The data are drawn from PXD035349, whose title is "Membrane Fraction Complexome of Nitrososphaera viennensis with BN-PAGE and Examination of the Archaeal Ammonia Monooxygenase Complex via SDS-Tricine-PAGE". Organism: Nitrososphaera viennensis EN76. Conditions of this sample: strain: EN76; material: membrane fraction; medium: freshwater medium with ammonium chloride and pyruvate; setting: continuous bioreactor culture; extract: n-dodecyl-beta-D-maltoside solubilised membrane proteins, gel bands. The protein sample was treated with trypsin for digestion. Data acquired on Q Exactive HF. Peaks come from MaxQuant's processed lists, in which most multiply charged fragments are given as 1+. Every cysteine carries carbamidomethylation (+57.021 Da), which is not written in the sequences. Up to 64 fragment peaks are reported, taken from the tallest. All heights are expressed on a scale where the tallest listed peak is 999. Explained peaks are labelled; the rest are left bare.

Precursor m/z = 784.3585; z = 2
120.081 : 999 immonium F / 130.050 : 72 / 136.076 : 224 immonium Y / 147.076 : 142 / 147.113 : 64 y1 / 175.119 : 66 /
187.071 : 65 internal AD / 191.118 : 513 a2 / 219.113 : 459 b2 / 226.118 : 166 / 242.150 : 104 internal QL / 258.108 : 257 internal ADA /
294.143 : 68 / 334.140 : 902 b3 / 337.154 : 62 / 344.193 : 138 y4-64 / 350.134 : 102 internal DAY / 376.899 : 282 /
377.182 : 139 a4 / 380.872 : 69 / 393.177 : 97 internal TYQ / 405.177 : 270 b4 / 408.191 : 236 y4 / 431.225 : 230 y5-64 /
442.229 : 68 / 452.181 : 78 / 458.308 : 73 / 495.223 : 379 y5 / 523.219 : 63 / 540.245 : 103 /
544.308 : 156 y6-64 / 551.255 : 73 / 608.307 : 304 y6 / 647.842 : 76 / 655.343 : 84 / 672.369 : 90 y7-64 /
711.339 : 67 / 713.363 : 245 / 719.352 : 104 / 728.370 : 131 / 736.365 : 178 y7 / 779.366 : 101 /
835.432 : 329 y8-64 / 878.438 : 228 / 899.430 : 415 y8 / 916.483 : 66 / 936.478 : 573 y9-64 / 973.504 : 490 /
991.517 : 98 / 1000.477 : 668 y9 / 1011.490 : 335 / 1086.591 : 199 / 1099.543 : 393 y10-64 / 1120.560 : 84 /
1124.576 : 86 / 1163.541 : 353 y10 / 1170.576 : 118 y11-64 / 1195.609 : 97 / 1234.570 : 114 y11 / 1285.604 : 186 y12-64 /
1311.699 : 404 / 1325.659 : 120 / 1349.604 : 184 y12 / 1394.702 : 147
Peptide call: FADAYTYQLSGGM[+15.9949]K, almost certain, 99%
Chemical formula: C70H102N16O23S | Mass error: +0.0 ppm | Bonds covered: 10 of 13 | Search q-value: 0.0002 | Protein's organism: Nitrososphaera viennensis | Stretches of unproven order: F1-A2, G11-M13